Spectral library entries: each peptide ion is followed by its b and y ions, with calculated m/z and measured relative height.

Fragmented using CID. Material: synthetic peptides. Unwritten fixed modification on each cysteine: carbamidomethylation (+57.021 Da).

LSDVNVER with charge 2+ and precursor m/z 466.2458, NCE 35
175.119=130 y1
201.123=296 b2
304.162=204 y2
316.150=259 b3
366.188=74 y6++
403.230=148 y3
409.704=74 y7++
415.219=240 b4
517.273=555 y4
529.262=55 b5
616.341=240 y5
628.330=74 b6
731.368=999 y6
757.373=55 b7
818.400=333 y7

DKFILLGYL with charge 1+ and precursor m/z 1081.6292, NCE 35
391.198=10 b3
504.282=60 b4
578.355=30 y5
617.366=160 b5
691.439=20 y6
730.450=440 b6
787.471=230 b7
838.507=20 y7
950.535=999 b8
966.602=60 y8

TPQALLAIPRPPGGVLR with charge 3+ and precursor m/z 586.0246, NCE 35
199.108=20 b2
327.166=20 b3
398.203=80 b4
426.264=20 y8++
474.791=629 y9++
511.287=120 b5
531.327=10 b10++
531.333=579 y10++
566.851=999 y11++
623.393=609 y12++
624.372=500 b6
679.935=500 y13++
695.409=130 b7
715.454=979 y14++
779.483=819 y15++
791.477=10 b16++
808.493=80 b8
828.009=50 y16++